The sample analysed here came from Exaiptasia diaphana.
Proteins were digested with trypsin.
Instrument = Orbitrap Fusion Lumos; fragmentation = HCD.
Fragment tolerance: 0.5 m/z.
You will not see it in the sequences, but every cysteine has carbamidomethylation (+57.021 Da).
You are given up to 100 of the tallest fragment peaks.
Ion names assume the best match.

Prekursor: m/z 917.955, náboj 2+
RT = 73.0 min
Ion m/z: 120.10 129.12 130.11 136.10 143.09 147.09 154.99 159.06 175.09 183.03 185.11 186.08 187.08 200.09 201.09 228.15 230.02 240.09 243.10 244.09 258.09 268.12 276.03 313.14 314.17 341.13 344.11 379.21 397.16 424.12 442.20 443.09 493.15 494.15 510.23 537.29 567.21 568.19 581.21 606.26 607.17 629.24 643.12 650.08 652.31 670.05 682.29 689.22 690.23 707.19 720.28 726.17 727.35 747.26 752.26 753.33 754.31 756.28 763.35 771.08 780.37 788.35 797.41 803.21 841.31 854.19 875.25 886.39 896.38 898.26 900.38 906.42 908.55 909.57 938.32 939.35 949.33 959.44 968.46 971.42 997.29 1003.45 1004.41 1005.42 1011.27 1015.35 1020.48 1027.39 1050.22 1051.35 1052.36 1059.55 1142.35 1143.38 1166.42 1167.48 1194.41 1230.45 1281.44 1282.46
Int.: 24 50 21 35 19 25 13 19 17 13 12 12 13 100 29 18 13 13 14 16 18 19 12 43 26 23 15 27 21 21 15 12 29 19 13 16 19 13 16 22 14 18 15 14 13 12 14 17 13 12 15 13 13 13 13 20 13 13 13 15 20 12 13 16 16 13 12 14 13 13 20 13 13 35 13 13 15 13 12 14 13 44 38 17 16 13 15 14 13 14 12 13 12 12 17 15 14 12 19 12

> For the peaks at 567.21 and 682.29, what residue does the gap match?
Between the peaks lies a gap of 115.08, matching aspartate (D), for which the residue mass is 115.03.

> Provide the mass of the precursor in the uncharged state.
Evaluating 2 × (m/z − 1.00728) gives 1833.895 Da.

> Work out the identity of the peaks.
imm F at 120.10; y1-H2O at 129.12; imm Y at 136.10; y1 at 147.09; b3 or y3-H2O at 379.21; y3 at 397.16; b4 at 493.15; y4 at 510.23; y5 at 567.21; b5 at 606.26; y6 at 682.29; b6-H2O at 689.22; b6 at 707.19; y7 at 753.33; y14(2+) at 797.41; y9 at 1015.35

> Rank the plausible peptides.
[+42.0106]-AQHNITLFDADGLSYK, 99%

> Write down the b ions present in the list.
b4, b5 and b6.

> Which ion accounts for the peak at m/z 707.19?
The ion at m/z 707.19 is b6, corresponding to the first 6 residues (AQHNIT), charge 1+.

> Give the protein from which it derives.
Beta/gamma crystallin 'Greek key' domain-containing protein (A0A913X303), residues 2 to 17.

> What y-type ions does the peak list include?
y1, y3, y4, y5, y6, y7, y9 and y14.